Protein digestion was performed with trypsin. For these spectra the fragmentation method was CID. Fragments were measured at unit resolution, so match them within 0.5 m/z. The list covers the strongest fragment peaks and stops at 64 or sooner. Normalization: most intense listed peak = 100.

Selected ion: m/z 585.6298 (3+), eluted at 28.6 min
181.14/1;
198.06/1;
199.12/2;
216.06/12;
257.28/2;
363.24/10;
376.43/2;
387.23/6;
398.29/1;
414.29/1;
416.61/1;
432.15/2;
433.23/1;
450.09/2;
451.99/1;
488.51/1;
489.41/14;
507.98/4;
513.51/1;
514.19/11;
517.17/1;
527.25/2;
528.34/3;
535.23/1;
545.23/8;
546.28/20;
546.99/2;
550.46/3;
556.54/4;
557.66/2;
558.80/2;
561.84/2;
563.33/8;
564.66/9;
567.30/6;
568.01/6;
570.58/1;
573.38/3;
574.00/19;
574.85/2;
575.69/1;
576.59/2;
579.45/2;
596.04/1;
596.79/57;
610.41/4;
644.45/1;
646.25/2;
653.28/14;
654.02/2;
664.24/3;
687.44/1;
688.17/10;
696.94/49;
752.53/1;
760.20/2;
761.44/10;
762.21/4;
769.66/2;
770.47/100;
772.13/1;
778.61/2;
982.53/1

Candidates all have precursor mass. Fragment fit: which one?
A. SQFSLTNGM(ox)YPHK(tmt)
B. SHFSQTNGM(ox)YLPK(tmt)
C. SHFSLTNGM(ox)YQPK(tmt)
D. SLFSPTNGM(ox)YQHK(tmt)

The answer is A, SQFSLTNGM(ox)YPHK(tmt). Matched b and y ions stand at 18 for A, 2 for B, 1 for C and 4 for D.

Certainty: very high, 99%
Fragment assignments: 770.47 [y11^2+], 596.79 [y8^2+], 696.94 [y10^2+], 546.28 [y7^2+ or b5-NH3], 653.28 [y9^2+], 489.41 [y6^2+], 216.06 [b2], 514.19 [y11^3+], 363.24 [b3], 761.44 [y11-H2O^2+ or b7-NH3], 688.17 [y10-H2O^2+], 564.66 [b10-H2O^2+ or b10-NH3^2+], 563.33 [b5], 545.23 [b5-H2O], 387.23 [y4^2+], 610.41 [y3], 573.38 [b10^2+], 664.24 [b6], 199.12 [b2-NH3], 376.43 [y1]